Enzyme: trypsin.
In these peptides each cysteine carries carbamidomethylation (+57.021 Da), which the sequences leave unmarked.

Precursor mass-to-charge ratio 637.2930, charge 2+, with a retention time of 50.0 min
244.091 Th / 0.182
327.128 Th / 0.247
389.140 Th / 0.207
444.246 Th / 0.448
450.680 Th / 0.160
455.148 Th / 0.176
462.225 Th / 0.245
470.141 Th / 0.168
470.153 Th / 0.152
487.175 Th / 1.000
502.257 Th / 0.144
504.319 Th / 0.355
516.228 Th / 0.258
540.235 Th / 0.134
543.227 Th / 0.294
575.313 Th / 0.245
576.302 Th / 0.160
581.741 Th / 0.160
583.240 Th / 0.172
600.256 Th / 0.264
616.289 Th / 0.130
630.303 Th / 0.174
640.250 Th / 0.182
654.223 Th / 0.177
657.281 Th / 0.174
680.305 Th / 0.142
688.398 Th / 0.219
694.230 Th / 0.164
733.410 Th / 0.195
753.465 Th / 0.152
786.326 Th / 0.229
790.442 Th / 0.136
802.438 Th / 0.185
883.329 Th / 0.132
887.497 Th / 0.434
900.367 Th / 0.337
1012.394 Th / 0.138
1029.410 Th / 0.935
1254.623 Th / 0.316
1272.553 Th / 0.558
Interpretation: NQDEIGENELL, secure
Modifications: none; Calculated mass: 1272.5834 Da; Backbone bonds with an ion: 6 of 10; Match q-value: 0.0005; Neutral mass: 1272.571 Da; Specificity: one end was not made by the enzyme
Fragment matches:
244.091 Th / 0.182 (n/a)
327.128 Th / 0.247 (n/a)
389.140 Th / 0.207 (n/a)
444.246 Th / 0.448 (n/a)
450.680 Th / 0.160 (n/a)
455.148 Th / 0.176 (n/a)
462.225 Th / 0.245 (n/a)
470.141 Th / 0.168 (n/a)
470.153 Th / 0.152 (b4-17)
487.175 Th / 1.000 (b4)
502.257 Th / 0.144 (n/a)
504.319 Th / 0.355 (n/a)
516.228 Th / 0.258 (n/a)
540.235 Th / 0.134 (n/a)
543.227 Th / 0.294 (n/a)
575.313 Th / 0.245 (n/a)
576.302 Th / 0.160 (n/a)
581.741 Th / 0.160 (n/a)
583.240 Th / 0.172 (b5-17)
600.256 Th / 0.264 (b5)
616.289 Th / 0.130 (n/a)
630.303 Th / 0.174 (n/a)
640.250 Th / 0.182 (b6-17)
654.223 Th / 0.177 (n/a)
657.281 Th / 0.174 (b6)
680.305 Th / 0.142 (n/a)
688.398 Th / 0.219 (n/a)
694.230 Th / 0.164 (n/a)
733.410 Th / 0.195 (n/a)
753.465 Th / 0.152 (n/a)
786.326 Th / 0.229 (b7)
790.442 Th / 0.136 (n/a)
802.438 Th / 0.185 (n/a)
883.329 Th / 0.132 (b8-17)
887.497 Th / 0.434 (n/a)
900.367 Th / 0.337 (b8)
1012.394 Th / 0.138 (b9-17)
1029.410 Th / 0.935 (b9)
1254.623 Th / 0.316 (n/a)
1272.553 Th / 0.558 (n/a)